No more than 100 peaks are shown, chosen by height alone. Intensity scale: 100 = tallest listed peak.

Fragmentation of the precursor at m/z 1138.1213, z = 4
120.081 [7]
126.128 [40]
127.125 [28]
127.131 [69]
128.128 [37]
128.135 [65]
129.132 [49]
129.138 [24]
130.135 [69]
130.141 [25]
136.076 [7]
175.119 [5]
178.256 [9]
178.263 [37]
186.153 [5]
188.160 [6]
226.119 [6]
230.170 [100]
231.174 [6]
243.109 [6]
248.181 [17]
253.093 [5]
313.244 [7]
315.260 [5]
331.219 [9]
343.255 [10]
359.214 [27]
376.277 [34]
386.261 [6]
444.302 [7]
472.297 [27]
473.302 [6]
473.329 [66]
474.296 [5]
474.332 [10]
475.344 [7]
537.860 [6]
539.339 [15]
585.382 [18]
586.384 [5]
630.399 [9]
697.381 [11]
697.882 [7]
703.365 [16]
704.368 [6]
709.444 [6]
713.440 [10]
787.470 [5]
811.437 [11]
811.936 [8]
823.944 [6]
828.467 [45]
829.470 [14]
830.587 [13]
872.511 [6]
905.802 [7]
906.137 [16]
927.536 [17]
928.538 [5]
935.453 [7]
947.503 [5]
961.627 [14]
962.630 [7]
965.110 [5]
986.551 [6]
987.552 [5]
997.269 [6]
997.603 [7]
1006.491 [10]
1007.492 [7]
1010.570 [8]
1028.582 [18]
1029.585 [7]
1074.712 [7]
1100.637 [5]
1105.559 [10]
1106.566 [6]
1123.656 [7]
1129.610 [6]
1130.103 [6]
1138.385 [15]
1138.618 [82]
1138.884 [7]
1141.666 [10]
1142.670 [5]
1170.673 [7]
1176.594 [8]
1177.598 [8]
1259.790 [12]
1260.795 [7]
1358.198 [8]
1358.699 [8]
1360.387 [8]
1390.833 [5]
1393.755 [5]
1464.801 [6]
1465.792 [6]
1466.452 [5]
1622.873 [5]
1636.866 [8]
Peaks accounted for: 376.277 y1+ | 473.329 y2+ | 830.587 y3+ | 961.627 y4+ | 1074.712 y5+ | 537.860 y5++ | 1259.790 y7+ | 630.399 y7++ | 1390.833 y8+ | 1464.801 y23++ | 359.214 b1+ | 472.297 b2+ | 585.382 b3+ | 713.440 b4+ | 828.467 b5+ | 927.536 b6+ | 1028.582 b7+ | 1141.666 b8+ | 1393.755 b10+ | 697.381 b10++ | 811.437 b12++ | 1358.198 b23++ | 905.802 b23+++ | 1010.570 b7-H2O+ | 1123.656 b8-H2O+ | 331.219 a1+ | 444.302 a2+ | 226.119 int(PQ) | 243.109 int(QGG) | 253.093 int(HD) | 230.170 cleaved tag | 126.128 reporter ion | 127.125 reporter ion | 127.131 reporter ion | 128.128 reporter ion | 128.135 reporter ion | 129.132 reporter ion | 129.138 reporter ion | 130.135 reporter ion | 130.141 reporter ion | 231.174 cleaved tag M+1 | 473.302 b2+ M+1 | 474.332 y2+ M+1 | 586.384 b3+ M+1 | 697.882 b10++ M+1 | 811.936 b12++ M+1 | 829.470 b5+ M+1 | 906.137 b23+++ M+1 | 928.538 b6+ M+1 | 962.630 y4+ M+1 | 1029.585 b7+ M+1 | 1142.670 b8+ M+1 | 1260.795 y7+ M+1 | 1358.699 b23++ M+1
Putative peptide: (+229.16)-EIIQDVTLHDLDVANARPQGGQDILSMMGQLMK(+229.16)PK(+229.16)
P(correct): 99%
PTMs: a TMT 6/10/11-plex tag on the N-terminus, a TMT 6/10/11-plex tag on K33 and a TMT 6/10/11-plex tag on K35
Calculated monoisotopic mass: 4548.4475 Da
Intensity explained: 70%
Backbone bonds with an ion: 18 of 34
Species: Cricetulus griseus
Precursor neutral mass: 4548.456 Da
Residues whose order the peaks leave open: H9-D10, L11-D12, V13-D23, I24-M27, G29-Q30

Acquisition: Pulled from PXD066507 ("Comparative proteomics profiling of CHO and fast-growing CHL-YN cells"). The sample was taken from Cricetulus griseus. The study compares the proteomes of antibody-producing Chinese hamster lung (CHL-YN) cells, antibody-producing CHO-K1 cells and Chinese hamster lung tissue. The aim is to find which features of the fast-growing CHL-YN host come from the tissue and which are unique to the cell line. Biological triplicates of each group were TMT10plex-labelled, pooled and fractionated into 24 fractions, so each run holds all groups. The protein sample was treated with trypsin for digestion. Which instrument and fragmentation? Orbitrap Fusion Lumos and HCD.